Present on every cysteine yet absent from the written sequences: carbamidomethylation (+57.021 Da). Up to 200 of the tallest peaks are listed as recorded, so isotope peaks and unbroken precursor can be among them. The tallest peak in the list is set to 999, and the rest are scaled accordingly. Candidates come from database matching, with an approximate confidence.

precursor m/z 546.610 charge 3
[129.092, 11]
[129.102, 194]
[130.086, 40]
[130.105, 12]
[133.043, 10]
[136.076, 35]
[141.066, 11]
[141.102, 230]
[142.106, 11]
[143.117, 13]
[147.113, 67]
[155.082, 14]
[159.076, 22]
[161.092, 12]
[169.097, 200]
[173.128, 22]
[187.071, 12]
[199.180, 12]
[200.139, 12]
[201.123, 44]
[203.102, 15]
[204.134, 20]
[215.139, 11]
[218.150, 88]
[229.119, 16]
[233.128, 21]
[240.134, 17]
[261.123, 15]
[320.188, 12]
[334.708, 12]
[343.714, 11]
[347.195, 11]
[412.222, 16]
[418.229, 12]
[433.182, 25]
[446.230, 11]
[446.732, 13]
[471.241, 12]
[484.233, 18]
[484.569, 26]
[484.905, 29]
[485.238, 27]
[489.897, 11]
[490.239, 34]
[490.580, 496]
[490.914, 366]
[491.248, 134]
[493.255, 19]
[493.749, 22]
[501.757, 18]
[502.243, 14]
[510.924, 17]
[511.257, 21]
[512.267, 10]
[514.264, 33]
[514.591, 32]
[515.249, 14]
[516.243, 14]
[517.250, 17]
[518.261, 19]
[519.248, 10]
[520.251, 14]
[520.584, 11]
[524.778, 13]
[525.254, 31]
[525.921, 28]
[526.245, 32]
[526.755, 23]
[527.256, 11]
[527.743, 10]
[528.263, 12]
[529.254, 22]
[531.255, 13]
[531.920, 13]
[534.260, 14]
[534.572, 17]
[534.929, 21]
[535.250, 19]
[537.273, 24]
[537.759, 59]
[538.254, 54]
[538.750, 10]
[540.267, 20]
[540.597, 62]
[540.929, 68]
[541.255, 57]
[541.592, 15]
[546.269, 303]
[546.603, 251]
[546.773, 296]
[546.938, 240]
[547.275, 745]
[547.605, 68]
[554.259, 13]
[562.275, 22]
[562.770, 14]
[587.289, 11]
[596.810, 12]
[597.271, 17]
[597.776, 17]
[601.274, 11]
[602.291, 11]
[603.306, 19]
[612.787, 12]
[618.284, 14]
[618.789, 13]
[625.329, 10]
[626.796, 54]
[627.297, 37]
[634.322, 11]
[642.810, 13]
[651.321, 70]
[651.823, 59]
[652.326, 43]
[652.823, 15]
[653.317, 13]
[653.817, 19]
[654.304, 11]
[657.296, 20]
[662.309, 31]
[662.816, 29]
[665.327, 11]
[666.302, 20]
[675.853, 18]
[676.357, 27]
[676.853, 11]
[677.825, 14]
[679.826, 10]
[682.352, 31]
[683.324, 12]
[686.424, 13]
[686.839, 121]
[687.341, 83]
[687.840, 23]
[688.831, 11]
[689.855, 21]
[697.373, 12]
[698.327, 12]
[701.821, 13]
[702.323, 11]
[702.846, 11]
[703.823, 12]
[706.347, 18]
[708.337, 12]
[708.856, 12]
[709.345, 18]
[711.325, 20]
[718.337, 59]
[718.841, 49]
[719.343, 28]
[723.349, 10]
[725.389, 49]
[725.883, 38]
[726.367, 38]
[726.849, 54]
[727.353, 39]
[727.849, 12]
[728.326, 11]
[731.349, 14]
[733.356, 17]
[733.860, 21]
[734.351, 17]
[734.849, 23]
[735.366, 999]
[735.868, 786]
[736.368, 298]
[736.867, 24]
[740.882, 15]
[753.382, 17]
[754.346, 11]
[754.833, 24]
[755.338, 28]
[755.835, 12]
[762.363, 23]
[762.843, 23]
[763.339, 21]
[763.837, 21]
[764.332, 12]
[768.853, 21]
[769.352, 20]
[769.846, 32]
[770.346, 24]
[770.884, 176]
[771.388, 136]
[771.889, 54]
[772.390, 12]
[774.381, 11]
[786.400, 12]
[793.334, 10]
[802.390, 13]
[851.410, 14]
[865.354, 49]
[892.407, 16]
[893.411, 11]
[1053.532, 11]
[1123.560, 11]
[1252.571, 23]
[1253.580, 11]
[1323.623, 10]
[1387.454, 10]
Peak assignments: 735.366 [y_14++], 735.868 [y_14++ M+1], 490.580 [y_14+++], 490.914 [y_14+++ M+1], 736.368 [y_14++ M+2], 141.102 [a_2], 169.097 [b_2], 129.102 [y_1-H2O], 770.884 [y_15++], 771.388 [y_15++ M+1], 491.248 [y_14+++ M+2], 686.839 [y_13++], 218.150 [y_2], 687.341 [y_13++ M+1], 651.321 [y_12++], 540.929 [precursor-NH3+++], 147.113 [y_1], 651.823 [y_12++ M+1], 771.889 [y_15++ M+2], 726.849 [y_14-NH3++], 201.123 [y_2-NH3], 652.326 [y_12++ M+2], 130.086 [y_1-NH3], 727.353 [y_14-NH3++ M+1], 726.367 [y_14-H2O++], 736.867 [y_14++ M+3], 687.840 [y_13++ M+2], 603.306 [y_6], 518.261 [b_10++], 240.134 [internal-APA], 652.823 [y_12++ M+3], 642.810 [y_12-NH3++], 727.849 [y_14-NH3++ M+2], 418.229 [y_4], 130.105 [y_1-H2O M+1], 772.390 [y_15++ M+3], 200.139 [y_2-H2O], 142.106 [a_2 M+1], 587.289 [y_11++], 774.381 [y_8], 602.291 [b_12-NH3++], 347.195 [y_3]
Sequence: PAPAQRWGGNGQAEAK
Certainty: probable, 90%
Modifications: none
Molecular formula: C70H108N24O22
Calculated mass: 1636.8070 Da

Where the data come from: Experimental condition: run type: standard. Dissociation method: HCD. Source: synthetic peptides.